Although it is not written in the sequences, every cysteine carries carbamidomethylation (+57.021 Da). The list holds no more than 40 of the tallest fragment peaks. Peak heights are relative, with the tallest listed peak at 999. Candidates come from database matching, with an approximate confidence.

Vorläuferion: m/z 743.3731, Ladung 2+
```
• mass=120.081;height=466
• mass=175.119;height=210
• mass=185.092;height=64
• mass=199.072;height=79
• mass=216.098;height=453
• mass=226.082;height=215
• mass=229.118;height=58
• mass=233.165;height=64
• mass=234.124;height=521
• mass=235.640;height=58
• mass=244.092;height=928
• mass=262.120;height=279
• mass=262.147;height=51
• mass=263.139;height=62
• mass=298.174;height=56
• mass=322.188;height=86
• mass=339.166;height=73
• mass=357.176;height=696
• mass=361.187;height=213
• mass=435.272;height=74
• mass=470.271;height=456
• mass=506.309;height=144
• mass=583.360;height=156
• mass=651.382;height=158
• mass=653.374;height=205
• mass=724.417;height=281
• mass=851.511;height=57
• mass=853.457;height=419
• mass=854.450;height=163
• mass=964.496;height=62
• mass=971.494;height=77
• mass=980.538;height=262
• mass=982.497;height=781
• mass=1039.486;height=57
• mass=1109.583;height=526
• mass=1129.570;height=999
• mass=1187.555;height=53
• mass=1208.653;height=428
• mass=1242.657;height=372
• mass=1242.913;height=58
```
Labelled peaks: 120.081: Imm-F, 175.119: y1, 216.098: a2, 226.082: b2-H2O, 244.092: b2, 322.188: y2, 339.166: b3-H2O, 357.176: b3, 435.272: y3, 506.309: y4, 653.374: y5, 724.417: y6, 853.457: y7, 964.496: y8-H2O, 982.497: y8, 1129.570: y9, 1242.657: y10
Peptide call: NELFEEAFAIFR - 0.99
Formula: C70H100N16O20
Precursor error: +1.1 ppm
Explained intensity: 62%
Backbone bonds with an ion: 10 of 11
Taxon: Homo sapiens
Observed mass: 1484.732 Da
Residues whose order the peaks leave open: N1-E2

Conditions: The sample was prepared from Homo sapiens. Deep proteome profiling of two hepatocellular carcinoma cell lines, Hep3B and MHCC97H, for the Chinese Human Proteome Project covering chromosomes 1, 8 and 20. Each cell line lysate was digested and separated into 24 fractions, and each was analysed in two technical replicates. Sample conditions: run type: fraction series; strain: Hep3B; material: cells; health: hepatocellular carcinoma; method: Q Exactive, data-dependent LC-MS/MS; fraction: fraction 14. Note that fragmentation was by HCD.